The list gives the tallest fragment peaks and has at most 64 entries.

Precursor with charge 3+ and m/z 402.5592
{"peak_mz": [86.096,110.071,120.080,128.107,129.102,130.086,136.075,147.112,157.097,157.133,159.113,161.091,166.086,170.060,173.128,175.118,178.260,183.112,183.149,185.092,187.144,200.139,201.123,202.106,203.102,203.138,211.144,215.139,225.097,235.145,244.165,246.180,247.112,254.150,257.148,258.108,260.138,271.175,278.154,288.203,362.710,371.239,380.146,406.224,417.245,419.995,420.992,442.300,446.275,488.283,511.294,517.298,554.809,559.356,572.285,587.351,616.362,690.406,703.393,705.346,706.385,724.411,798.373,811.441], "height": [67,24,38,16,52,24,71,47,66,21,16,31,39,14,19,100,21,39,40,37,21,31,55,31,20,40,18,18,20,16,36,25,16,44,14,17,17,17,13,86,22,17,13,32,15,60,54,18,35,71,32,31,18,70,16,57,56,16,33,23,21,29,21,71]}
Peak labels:
- 175.118: y1 +R
- 288.203: y2 +I
- 417.245: y3 +E
- 488.283: y4 +A
- 587.351: y5 +V
- 724.411: y6 +H
- 362.710: y6^2
- 811.441: y7 +S
- 406.224: y7^2
- 511.294: y9^2 +PI
- 554.809: y10^2 +S
- 185.092: b2 +PS
- 271.175: y2-NH3
- 157.097: a2
- 254.150: a3
- 86.096: imm. L/I
- 110.071: imm. H
Suggested sequence: PSPISHVAEIR
P(correct): 99%
Theoretical neutral mass: 1204.6564 Da
Error: -0.5 ppm
Share of listed intensity explained: 36%
Backbone bonds with an ion: 9 of 10
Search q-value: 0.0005
Measured neutral mass: 1204.656 Da
Order not shown by the fragments: P3-I4

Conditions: Conditions of this sample: organism: Saccharomyces cerevisiae. The enzyme used for digestion was trypsin. The data were collected using HCD fragmentation.